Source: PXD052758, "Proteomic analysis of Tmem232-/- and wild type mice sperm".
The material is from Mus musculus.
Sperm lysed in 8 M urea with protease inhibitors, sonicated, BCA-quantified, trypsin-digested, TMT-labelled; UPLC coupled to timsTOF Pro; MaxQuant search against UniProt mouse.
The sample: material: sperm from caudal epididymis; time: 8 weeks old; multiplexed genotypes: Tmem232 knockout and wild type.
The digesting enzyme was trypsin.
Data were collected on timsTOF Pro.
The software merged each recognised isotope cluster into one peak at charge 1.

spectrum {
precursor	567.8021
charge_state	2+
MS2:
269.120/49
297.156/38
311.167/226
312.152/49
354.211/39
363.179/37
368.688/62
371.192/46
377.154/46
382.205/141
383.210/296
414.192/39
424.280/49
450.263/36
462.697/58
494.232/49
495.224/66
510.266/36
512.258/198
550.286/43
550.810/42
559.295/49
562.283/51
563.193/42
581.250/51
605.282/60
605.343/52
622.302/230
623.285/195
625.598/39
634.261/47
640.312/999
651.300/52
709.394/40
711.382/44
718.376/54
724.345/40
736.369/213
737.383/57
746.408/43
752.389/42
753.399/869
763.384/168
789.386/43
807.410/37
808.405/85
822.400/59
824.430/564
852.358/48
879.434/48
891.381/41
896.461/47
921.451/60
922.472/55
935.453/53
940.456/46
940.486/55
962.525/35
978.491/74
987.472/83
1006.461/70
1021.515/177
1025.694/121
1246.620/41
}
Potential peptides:
- (+26)-IGNALQEAHR [moderate]
Measured neutral mass: 1133.590 Da
Peaks accounted for: 640.312 y5, 753.399 y6, 824.430 y7, 383.210 y3, 622.302 y5-H2O, 311.167 b3, 736.369 y6-NH3, 512.258 y4, 623.285 y5-NH3, 382.205 b4, 495.224 y4-NH3, 368.688 y6-NH3^2+, 921.451 y8-NH3, 605.343 b6-H2O, 312.152 y5-NH3^2+, 559.295 precursor-NH3^2+, 371.192 LQE internal, 752.389 b7, 354.211 a4, 807.410 y7-NH3